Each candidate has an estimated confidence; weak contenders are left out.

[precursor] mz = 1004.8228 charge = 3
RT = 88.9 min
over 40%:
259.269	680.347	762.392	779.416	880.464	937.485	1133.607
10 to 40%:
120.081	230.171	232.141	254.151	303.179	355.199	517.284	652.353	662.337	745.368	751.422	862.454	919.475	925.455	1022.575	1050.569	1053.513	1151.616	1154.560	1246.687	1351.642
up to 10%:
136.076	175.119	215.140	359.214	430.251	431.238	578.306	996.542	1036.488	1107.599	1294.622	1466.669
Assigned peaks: 175.119 = y_1 +R, 232.141 = y_2 +G, 303.179 = y_3 +A, 431.238 = y_4 +Q, 578.306 = y_5 +F, 762.392 = y_7 +PS, 925.455 = y_8 +Y, 1053.513 = y_9 +Q, 1154.560 = y_10 +T, 359.214 = b_1 +[TMT6plex]-E, 430.251 = b_2 +A, 517.284 = b_3 +S, 680.347 = b_4 +Y, 779.416 = b_5 +V, 880.464 = b_6 +T, 937.485 = b_7 +G, 1050.569 = b_8 +I, 1151.616 = b_9 +T, 745.368 = y_7-NH3, 1036.488 = y_9-NH3, 1294.622 = y_12-CH4SO, 1351.642 = y_13-CH4SO, 1466.669 = y_14-CH4SO, 662.337 = b_4-H2O, 862.454 = b_6-H2O, 919.475 = b_7-H2O, 1133.607 = b_9-H2O, 1246.687 = b_10-H2O, 652.353 = a_4, 751.422 = a_5, 1022.575 = a_8, 215.140 = internal IT, 120.081 = Imm-F, 136.076 = Imm-Y, 230.171 = cleaved tag
Likeliest peptide: [TMT6plex]-EASYVTGITLFADGGM[Oxidation]TQYPSFQAGR [0.99]
Modifications: a TMT 6/10/11-plex tag on the N-terminus and oxidation on M16; Mass error: -2.4 ppm; Order not shown by the fragments: L10-M16, P20-S21

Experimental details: The specimen is from Bacillus subtilis PY79. The sample: strain: PY79; material: mature spores; extract: high pH reversed-phase peptide fraction; fraction: 4. Cleaved with trypsin. Recorded on Orbitrap Fusion.